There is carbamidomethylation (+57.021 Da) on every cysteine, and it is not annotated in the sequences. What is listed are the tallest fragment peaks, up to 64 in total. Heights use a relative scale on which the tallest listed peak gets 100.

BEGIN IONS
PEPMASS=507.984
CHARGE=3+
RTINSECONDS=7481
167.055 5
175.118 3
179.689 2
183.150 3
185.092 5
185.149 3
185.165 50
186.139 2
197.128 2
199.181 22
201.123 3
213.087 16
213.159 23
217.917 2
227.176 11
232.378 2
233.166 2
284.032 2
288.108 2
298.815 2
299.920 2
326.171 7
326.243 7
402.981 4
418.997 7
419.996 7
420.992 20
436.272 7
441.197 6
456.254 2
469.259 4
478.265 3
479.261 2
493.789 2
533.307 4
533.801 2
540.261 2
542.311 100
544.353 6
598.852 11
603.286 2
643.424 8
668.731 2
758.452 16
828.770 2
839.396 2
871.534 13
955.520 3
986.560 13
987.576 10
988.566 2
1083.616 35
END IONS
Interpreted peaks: 544.353 -> y(4); 643.424 -> y(5) +V; 758.452 -> y(6) +D; 871.534 -> y(7) +I; 436.272 -> y(7)++; 986.560 -> y(8) +D; 493.789 -> y(8)++; 1083.616 -> y(9) +P; 542.311 -> y(9)++; 598.852 -> y(10)++ +L; 213.159 -> b(2) +VI; 326.243 -> b(3) +L; 533.307 -> y(9)-H2O++; 533.801 -> y(9)-NH3++; 185.165 -> a(2); 185.092 -> int(PD-CO); 199.181 -> int(IL-CO); 213.087 -> int(PD); 227.176 -> int(IL); 326.171 -> int(LPD); 441.197 -> int(PDID)
Match: VILLPDIDVQLRK
Certainty: very high, 99%
PTMs: none; Formula: C70H124N18O19; Theoretical neutral mass: 1520.9290 Da; Share of listed intensity explained: 77%; Bond coverage: 8 of 12; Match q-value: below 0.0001; Protein: Carboxyl-terminal protease (prc, O66985); Residues: 381-393; Residues whose order the peaks leave open: V1-I2, Q10-K13

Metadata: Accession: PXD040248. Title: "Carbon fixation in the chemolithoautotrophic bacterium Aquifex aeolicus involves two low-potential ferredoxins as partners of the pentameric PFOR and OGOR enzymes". Source organism: Aquifex aeolicus. Recorded for this sample: strain: VF5; material: cells; medium: SME mineral medium with H2/CO2 and thiosulfate; time: late exponential phase; extract: soluble fraction. Protease: trypsin. The instrument in this experiment was Q Exactive; ions were fragmented by HCD.